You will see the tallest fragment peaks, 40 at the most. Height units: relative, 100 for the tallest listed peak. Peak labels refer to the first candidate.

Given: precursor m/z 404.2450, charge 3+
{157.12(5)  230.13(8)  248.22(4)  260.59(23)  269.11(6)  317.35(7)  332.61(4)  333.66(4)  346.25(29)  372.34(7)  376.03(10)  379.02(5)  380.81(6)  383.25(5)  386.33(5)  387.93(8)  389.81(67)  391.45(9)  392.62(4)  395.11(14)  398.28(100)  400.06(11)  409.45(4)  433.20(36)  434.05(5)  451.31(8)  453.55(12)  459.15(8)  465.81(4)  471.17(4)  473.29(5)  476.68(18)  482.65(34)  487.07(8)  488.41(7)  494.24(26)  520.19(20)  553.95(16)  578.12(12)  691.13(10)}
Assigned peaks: y1 376.03; y2 433.20; y3 520.19; y3++ 260.59; b3 578.12; b4 691.13; b4++ 346.25; b5++ 389.81; prec-H2O+++ 398.28; y2 iso1 434.05
Candidates:
1. (tmt)-YGQLSGK(tmt), 0.99
Mods: a TMT 6/10/11-plex tag on the N-terminus and a TMT 6/10/11-plex tag on K7
Formula: C49[13C]8H93N11[15N]2O15
Backbone bonds with an ion: 4 of 6
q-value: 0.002
Source protein: Programmed cell death protein 5 (Pdcd5, P56812)
Organism: Mus musculus
Neutral mass: 1209.713 Da
Order taken from the database: Y1-Q3

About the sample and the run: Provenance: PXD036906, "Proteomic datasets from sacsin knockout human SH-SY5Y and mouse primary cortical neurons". This one is from Mus musculus. Protease: trypsin. Which fragmentation method? CID. Low-resolution MS/MS; allow 0.5 m/z on fragment masses.